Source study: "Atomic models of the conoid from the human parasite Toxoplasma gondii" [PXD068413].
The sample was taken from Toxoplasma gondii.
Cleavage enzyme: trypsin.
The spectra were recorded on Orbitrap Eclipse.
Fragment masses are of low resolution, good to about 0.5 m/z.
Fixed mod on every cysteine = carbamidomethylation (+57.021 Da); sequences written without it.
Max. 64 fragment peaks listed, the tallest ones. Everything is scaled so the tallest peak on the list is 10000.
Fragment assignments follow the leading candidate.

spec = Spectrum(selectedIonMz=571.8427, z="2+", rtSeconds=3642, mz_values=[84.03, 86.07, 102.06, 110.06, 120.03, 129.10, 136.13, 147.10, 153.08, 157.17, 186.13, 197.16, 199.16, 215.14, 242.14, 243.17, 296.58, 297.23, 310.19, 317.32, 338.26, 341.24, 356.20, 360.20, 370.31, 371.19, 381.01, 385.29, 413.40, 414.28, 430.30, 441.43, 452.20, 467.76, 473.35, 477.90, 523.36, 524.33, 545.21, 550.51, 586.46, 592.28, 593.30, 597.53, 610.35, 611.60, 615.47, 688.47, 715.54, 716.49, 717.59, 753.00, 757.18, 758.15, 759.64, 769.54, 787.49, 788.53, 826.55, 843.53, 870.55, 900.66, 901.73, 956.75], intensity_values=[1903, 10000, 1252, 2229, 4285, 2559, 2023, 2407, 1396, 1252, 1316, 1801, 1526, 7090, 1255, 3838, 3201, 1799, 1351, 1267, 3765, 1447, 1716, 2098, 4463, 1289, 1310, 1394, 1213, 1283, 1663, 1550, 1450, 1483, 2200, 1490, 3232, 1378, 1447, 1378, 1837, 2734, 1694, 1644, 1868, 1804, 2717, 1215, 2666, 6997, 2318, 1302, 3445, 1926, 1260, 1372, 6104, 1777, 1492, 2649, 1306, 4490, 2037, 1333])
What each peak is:
- y1 +K, 147.10
- y3 +GL, 317.32
- y4 +L, 430.30
- y6 +GQ, 615.47
- y7 +T, 716.49
- y8 +A, 787.49
- y9 +L, 900.66
- b2 +EL, 243.17
- b3 +L, 356.20
- b8, 826.55
- y1-H2O, 129.10
- y8-H2O, 769.54
- b3-H2O, 338.26
- a1, 102.06
- a2, 215.14
- Imm-L/I, 86.07
- y7 iso1, 717.59
- y8 iso1, 788.53
- y9 iso1, 901.73
Proposed peptides:
  ELLATGQLGLK - secure
Modifications: none
Formula: C51H91N13O16
Calculated monoisotopic mass: 1141.6707 Da
Explained intensity: 44%
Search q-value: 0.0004
Stretches of unproven order: E1-L2, G6-Q7, G9-L10